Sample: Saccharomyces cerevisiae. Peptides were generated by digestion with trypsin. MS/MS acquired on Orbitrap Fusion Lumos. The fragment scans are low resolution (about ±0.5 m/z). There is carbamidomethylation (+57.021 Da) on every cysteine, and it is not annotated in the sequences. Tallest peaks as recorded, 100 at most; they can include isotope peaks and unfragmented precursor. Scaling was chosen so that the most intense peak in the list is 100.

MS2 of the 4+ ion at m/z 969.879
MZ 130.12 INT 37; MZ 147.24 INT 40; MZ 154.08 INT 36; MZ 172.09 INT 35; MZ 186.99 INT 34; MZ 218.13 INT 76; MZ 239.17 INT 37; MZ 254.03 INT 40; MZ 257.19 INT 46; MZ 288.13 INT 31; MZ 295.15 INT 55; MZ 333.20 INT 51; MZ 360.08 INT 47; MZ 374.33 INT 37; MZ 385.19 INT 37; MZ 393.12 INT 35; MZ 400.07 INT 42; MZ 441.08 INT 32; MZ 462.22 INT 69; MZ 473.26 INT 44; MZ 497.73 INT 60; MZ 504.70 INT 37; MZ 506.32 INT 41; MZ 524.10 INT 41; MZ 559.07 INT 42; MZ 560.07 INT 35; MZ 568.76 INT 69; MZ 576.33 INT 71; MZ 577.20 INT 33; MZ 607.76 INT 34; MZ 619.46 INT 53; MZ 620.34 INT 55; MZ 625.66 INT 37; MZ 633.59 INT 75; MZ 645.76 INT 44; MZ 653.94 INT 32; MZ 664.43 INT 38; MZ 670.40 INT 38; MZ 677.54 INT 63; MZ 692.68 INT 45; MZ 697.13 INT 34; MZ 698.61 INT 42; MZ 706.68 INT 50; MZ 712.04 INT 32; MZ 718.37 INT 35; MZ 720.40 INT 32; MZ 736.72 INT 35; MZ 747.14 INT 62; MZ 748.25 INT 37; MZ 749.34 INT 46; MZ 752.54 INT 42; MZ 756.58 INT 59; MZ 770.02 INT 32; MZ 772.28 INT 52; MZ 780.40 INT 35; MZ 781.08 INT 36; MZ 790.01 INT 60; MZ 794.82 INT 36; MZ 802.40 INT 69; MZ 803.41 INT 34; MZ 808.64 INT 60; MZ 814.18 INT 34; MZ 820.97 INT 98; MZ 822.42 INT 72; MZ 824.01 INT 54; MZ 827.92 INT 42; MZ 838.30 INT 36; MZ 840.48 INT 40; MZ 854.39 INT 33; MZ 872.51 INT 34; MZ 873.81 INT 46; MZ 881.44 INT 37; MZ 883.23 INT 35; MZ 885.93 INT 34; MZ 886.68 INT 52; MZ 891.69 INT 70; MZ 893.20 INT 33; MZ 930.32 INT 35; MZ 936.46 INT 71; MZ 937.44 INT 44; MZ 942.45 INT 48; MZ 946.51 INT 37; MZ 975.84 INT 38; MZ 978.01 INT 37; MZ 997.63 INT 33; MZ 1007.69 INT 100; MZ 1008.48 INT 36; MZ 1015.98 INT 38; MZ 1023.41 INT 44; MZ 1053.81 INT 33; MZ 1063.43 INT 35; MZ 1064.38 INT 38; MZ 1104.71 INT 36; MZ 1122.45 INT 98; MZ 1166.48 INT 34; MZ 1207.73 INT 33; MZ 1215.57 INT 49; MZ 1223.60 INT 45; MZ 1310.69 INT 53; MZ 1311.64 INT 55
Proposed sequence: GNGESDETTTDNNNSGNSNSNSNQQSTDADEDDEDAK (confidence 0.90)
Modified residues: none | Elemental formula: C142H218N48O80 | Source protein: 26S proteasome regulatory subunit 7 homolog (RPT1, P33299) | Position in protein: 108-144
Interpreted peaks: y1 at 147.24; y2 at 218.13; y3 at 333.20; y4 at 462.22; y8 at 936.46; y10 at 1122.45; y11 at 1223.60; y12 at 1310.69; b2 at 172.09; y8+i at 937.44